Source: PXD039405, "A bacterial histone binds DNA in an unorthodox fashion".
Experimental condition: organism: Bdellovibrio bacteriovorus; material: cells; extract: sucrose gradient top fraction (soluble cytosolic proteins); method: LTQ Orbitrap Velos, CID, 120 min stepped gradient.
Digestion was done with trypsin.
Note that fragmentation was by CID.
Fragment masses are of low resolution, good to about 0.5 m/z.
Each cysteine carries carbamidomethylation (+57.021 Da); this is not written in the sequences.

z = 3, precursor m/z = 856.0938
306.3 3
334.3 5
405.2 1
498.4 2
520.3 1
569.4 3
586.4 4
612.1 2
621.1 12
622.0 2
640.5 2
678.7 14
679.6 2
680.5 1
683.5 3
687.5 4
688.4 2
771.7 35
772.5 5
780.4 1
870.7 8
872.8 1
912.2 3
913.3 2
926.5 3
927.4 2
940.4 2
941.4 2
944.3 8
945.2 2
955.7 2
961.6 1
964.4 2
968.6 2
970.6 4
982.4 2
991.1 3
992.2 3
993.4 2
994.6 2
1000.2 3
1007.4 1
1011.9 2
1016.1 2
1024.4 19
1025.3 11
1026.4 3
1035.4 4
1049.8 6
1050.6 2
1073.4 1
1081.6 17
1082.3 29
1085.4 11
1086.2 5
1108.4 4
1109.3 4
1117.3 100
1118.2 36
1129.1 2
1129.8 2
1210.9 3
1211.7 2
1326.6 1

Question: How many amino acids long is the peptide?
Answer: 22 amino acid residues.

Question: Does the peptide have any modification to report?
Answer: Yes. On the peptide: oxidation on M6.

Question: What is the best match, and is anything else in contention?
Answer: FWADCM[+15.9949]VVWDNRGLLTPAVATK [0.99]

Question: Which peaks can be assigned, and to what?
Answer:
| m/z | ion |
|---|---|
| 306.3 | a2 |
| 334.3 | b2 |
| 569.4 | y6-NH3 |
| 586.4 | y6 |
| 621.1 | y12²⁺ |
| 678.7 | y13²⁺ |
| 687.5 | y7 |
| 688.4 | y7 iso1 |
| 771.7 | y14²⁺ |
| 870.7 | y16²⁺ |
| 926.5 | b7 |
| 944.3 | y17²⁺ |
| 970.6 | y10 |
| 991.1 | b16²⁺ |
| 1024.4 | y18²⁺ |
| 1081.6 | y19²⁺ |
| 1117.3 | y20²⁺ |